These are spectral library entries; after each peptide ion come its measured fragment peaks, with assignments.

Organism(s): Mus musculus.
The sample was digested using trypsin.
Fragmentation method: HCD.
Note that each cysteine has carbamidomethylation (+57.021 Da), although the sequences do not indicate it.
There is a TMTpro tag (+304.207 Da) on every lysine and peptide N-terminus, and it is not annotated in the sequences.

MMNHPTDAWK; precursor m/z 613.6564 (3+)
120.081 / 33 | 136.076 / 33 |
156.077 / 26 | 159.092 / 18 (immonium W) |
175.119 / 31 | 195.088 / 19 |
230.170 / 28 | 233.180 / 23 |
265.146 / 29 | 305.214 / 35 (intact tag) |
314.135 / 19 (internal-PTD) | 323.225 / 32 |
404.283 / 25 | 418.299 / 27 |
447.231 / 48 | 451.320 / 100 (y_1) |
533.820 / 33 | 534.322 / 37 |
548.278 / 75 | 548.373 / 20 |
580.836 / 22 | 617.359 / 44 |
619.317 / 41 | 637.401 / 32 (y_2) |
651.366 / 27 | 660.373 / 35 |
681.338 / 57 (b_3) | 702.445 / 34 |
706.346 / 39 | 707.403 / 28 |
708.436 / 22 (y_3) | 729.411 / 24 |
790.402 / 23 (a_4) | 810.429 / 38 |
815.529 / 38 | 818.396 / 54 (b_4) |
823.464 / 21 (y_4) | 839.915 / 21 |
924.512 / 20 (y_5) | 1021.565 / 27 (y_6)
Probability correct: 0.99